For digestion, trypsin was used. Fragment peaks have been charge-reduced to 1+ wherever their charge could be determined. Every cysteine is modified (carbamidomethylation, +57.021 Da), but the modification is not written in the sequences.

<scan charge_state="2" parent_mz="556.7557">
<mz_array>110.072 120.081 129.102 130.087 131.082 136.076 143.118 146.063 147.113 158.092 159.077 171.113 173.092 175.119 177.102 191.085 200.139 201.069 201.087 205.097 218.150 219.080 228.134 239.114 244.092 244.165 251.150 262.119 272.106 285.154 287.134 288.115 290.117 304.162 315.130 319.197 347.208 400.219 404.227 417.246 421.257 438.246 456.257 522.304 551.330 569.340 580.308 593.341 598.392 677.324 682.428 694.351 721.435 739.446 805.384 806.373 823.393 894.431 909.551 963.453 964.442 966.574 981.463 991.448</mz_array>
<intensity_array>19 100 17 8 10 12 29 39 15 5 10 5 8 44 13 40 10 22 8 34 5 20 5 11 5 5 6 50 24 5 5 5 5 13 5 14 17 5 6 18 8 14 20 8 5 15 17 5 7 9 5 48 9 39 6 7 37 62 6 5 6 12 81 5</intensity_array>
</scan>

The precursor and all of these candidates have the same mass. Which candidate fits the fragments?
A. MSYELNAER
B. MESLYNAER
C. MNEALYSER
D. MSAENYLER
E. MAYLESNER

Selected: D, MSAENYLER. A count of matched b and y ions gives 5 for A, 3 for B, 3 for C, 10 for D and 3 for E.

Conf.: very strong, 99%
Fragment annotation: internal SA-CO 131.082; immonium Y 136.076; y1-NH3 158.092; internal SA 159.077; internal AE-CO 173.092; y1 175.119; a2 191.085; b2-H2O 201.069; internal AE 201.087; b2 219.080; internal EN 244.092; a3 262.119; b3-H2O 272.106; y2-NH3 287.134; b3 290.117; y2 304.162; internal AEN 315.130; y3-NH3 400.219; y3 417.246; y4 580.308; y5-NH3 677.324; y5 694.351; y6-H2O 805.384; y6-NH3 806.373; y6 823.393; y7 894.431; y8-H2O 963.453; y8-NH3 964.442; y8 981.463